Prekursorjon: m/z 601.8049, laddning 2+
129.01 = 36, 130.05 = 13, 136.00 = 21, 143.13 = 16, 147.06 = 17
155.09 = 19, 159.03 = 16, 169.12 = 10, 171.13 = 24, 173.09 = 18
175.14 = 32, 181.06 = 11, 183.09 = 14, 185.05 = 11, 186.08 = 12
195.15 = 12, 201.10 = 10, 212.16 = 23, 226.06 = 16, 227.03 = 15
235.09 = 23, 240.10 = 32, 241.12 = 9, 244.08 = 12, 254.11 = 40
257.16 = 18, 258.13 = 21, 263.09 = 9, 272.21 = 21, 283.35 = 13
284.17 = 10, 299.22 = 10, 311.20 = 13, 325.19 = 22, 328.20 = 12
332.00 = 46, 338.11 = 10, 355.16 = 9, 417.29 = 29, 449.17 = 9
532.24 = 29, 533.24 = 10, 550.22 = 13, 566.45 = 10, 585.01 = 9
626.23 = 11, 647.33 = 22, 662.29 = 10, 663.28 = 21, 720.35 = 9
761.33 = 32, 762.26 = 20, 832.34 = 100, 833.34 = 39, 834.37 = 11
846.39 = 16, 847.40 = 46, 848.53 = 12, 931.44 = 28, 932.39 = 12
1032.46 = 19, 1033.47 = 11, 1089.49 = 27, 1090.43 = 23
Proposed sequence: LGQTRPT(+79.97)PPR, weak / LGQT(+79.97)RPTPPR, weak
Observed mass: 1201.595 Da
What each peak is for the first candidate: 143.13 -> a2 | 171.13 -> b2 | 175.14 -> y1 | 254.11 -> y2-H2O | 272.21 -> y2 | 299.22 -> b3 | 417.29 -> b8-H3PO4++ | 532.24 -> y4-H2O | 550.22 -> y4 | 647.33 -> y5 | 931.44 -> b8 | 932.39 -> b8 iso1 | 1032.46 -> y8 | 1033.47 -> y8 iso1 | 1089.49 -> y9 | 1090.43 -> y9 iso1

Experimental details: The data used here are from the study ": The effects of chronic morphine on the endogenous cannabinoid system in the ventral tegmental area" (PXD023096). Species: Rattus norvegicus. Experimental condition: strain: Sprague Dawley; material: ventral tegmental area tissue; extract: RIPA lysate, SDS-PAGE in-gel trypsin digest. Instrument for these spectra: Orbitrap Fusion Lumos. Fragment m/z values are accurate only to about 0.5.